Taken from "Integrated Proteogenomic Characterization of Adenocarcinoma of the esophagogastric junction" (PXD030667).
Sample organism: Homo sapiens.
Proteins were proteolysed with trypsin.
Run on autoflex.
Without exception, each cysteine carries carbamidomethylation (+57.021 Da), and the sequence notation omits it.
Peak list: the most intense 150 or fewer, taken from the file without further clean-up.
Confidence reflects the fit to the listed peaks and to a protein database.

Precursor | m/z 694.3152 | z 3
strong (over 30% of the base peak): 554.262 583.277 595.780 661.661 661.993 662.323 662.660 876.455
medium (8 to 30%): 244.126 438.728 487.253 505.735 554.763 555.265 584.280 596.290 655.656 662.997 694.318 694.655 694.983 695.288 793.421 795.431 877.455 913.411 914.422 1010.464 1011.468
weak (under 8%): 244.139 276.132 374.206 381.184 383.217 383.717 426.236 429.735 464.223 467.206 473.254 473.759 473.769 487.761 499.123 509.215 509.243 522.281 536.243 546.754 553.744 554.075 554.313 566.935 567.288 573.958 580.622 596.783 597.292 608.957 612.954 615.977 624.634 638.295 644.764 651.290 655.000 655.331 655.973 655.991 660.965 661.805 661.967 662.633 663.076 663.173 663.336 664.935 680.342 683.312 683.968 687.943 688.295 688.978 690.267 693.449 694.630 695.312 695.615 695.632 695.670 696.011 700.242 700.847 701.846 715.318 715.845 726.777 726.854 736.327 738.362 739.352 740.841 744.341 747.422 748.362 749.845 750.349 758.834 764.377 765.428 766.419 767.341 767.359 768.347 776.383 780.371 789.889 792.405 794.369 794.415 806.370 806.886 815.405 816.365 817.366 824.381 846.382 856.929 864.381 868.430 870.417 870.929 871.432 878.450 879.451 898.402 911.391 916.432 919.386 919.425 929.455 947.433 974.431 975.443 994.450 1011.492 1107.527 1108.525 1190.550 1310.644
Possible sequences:
* ERPAEPLT[Phospho]PPPSYGHQPQ | 99%
Modifications: phosphorylation on T8
Elemental formula: C89H134N25O31P
Precursor mass error: -8.5 ppm
Intensity explained: 62%
Cleavages seen: 10 of 17
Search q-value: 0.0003
From protein: Transforming growth factor beta-1-induced transcript 1 protein (TGFB1I1, O43294)
Residues: 26-43
Taxon: Homo sapiens
Neutral mass: 2079.924 Da
Cleavage: one end was not made by the enzyme
Order not fixed by the main ion series: E1-R2, P3-E5, S12-G14, H15-Q16, P17-Q18
Interpreted peaks:
m/z 661.661: precursor-98^3+
m/z 876.455: b8-98
m/z 661.993: precursor-98^3+ isotope
m/z 554.262: y10^2+
m/z 662.323: precursor-98^3+ 2nd isotope
m/z 662.660: precursor-98^3+ 3rd isotope
m/z 583.277: b5
m/z 595.780: y11-98^2+
m/z 554.763: y10^2+ isotope
m/z 913.411: y8
m/z 877.455: b8-98 isotope
m/z 1010.464: y9
m/z 793.421: b7
m/z 555.265: y10^2+ 2nd isotope
m/z 438.728: b8-98^2+
m/z 584.280: b5 isotope
m/z 505.735: y9^2+
m/z 487.253: b9-98^2+
m/z 1011.468: y9 isotope
m/z 694.655: precursor^3+ isotope
m/z 694.983: precursor^3+ 2nd isotope
m/z 694.318: precursor^3+
m/z 914.422: y8 isotope
m/z 244.126: y2
m/z 695.312: precursor^3+ 3rd isotope
m/z 870.417: b16-98^2+
m/z 816.365: y7
m/z 683.312: internal-PLT[Phospho]PPP
m/z 974.431: b8
m/z 1190.550: y11-98
m/z 644.764: y11^2+
m/z 1107.527: y10
m/z 700.847: y13-98^2+
m/z 898.402: y16^2+
m/z 749.845: y13^2+
m/z 536.243: b9^2+
m/z 776.383: b7-17
m/z 740.841: y13-18^2+
m/z 509.243: y4
m/z 1108.525: y10 isotope
m/z 680.342: b6
m/z 975.443: b8 isotope
m/z 919.425: b16^2+
m/z 750.349: y13^2+ isotope
m/z 846.382: b15-18^2+
m/z 817.366: y7 isotope